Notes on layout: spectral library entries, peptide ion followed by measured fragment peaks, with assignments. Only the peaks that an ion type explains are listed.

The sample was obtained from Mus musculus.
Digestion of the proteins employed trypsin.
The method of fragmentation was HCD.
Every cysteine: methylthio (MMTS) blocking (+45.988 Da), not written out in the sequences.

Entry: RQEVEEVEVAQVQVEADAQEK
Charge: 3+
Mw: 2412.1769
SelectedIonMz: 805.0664
masses: [171.1123,200.1028,200.1393,201.1228,211.1075,228.1343,229.1180,258.1448,276.1547,299.1711,356.1931,387.1847,404.2131,435.7195,475.2512,500.2394,513.2769,540.7693,549.7737,585.2928,590.2779,613.8049,642.3208,649.3229,661.3151,698.8567,771.3620,790.3566,812.4144,870.4310,889.4258,971.4829,981.4631,999.4736,1017.4833,1098.5413,1116.5515,1141.5812,1169.5775,1227.5852,1244.6068,1297.6389,1315.6511,1368.7177,1396.7014,1414.7234]
heights: [2,16,4,2,5,10,9,4,5,8,2,4,4,12,15,41,6,2,27,16,12,5,7,5,19,10,32,44,2,28,43,4,2,100,44,33,32,5,32,6,10,28,13,4,10,2]
assignment: ["internal VA","internal AQ","internal QV-CO","internal EV-CO","internal EV-H2O","internal QV","internal EV","y2-H2O","y2","internal VAQ","internal QVQ","y3-NH3","y3","b7^2","y4","b8^2","b4","b9-H2O^2","b9^2","b10^2","y5","y11-H2O^2","b5","b11^2","y6","b12^2","b6","y7","b14^2","b7","y8","a8","b8-H2O","b8","y9","b9","y10","a10","b10","y11-NH3","y11","b11","y12","a12","b12","y13"]
Match confidence: 99%

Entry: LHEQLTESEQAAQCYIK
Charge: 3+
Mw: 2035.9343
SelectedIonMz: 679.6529
masses: [147.1129,251.1497,260.1964,380.1928,423.2613,508.2492,572.2547,621.3359,700.3188,771.3511,842.3881,851.4258,920.4451,938.4564,953.4207,970.4473,1067.4958]
heights: [56,33,28,20,20,29,26,56,35,100,98,53,38,24,35,50,31]
assignment: ["y1","b2","y2","b3","y3","b4","y4","b5","y5","y6","y7","b7","b8-H2O","b8","y8-NH3","y8","b9"]
Match confidence: 99%

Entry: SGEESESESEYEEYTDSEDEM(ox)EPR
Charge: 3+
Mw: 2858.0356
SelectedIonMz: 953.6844
masses: [145.0605,175.1189,189.0869,199.0712,217.0819,241.0816,247.1074,255.1454,259.0920,265.1180,272.1715,274.1035,286.1030,293.1128,304.1137,316.1136,380.1450,385.1347,401.2151,403.1463,422.1550,484.2528,548.2498,601.2087,613.2926,619.2191,677.2905,688.2439,706.2534,792.3182,817.2847,835.2955,857.3647,921.3602,944.3931,1008.3931,1033.3578,1051.3707,1059.4213,1105.4095,1123.4182,1160.4700,1196.4205,1206.4569,1214.4337,1224.4670,1323.5337,1325.4736,1343.4738,1387.5276,1472.5211,1516.5785]
heights: [9,10,9,18,32,12,12,10,23,20,100,20,9,28,11,12,12,12,14,17,21,10,19,22,17,15,28,10,9,58,13,18,17,37,32,57,19,18,42,11,68,40,10,13,12,66,18,9,13,21,17,10]
assignment: ["b2","y1","internal ES-CO","internal ES-H2O","internal ES","internal EE-H2O","internal YT-H2O","y2-NH3","internal EE","internal YT","y2","b3","internal SES-H2O","internal EY","internal SES","internal GEE","internal SEY","b4-H2O","y3","b4","internal EYE","y4-CH4SO","y4","b6-H2O","y5-CH4SO","b6","y5","b7-H2O","b7","y6","b8-H2O","b8","y7-CH4SO","y7","y8-CH4SO","y8","b10-H2O","b10","y9-CH4SO","y9-H2O","y9","y10-CH4SO","b11-H2O","y10-H2O","b11","y10","y11-CH4SO","b12-H2O","b12","y11","b13","y12"]
Match confidence: 99%

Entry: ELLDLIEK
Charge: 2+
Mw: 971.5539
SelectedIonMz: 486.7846
masses: [84.0450,84.0814,86.0970,102.0554,129.1024,130.0865,147.1129,199.1804,201.1234,215.1392,225.1234,227.1760,229.1185,243.1342,258.1451,276.1557,338.2077,342.2028,356.2192,365.7213,389.2396,453.2348,455.2883,471.2464,502.3242,566.3199,599.3422,600.3286,617.3516,730.4349]
heights: [7,5,100,9,10,10,23,4,6,42,9,3,19,11,18,26,7,18,2,6,18,16,3,4,26,3,4,1,53,28]
assignment: ["imm. E-H2O","imm. K-NH3","imm. L/I","a1","y1-H2O","y1-NH3","y1","internal LL-CO","internal LD-CO","a2","b2-H2O","internal LL","internal LD","b2","y2-H2O","y2","b3-H2O","internal LLD","b3","y6^2","y3","b4-H2O","internal LLDL","b4","y4","b5-H2O","y5-H2O","y5-NH3","y5","y6"]
Match confidence: 99%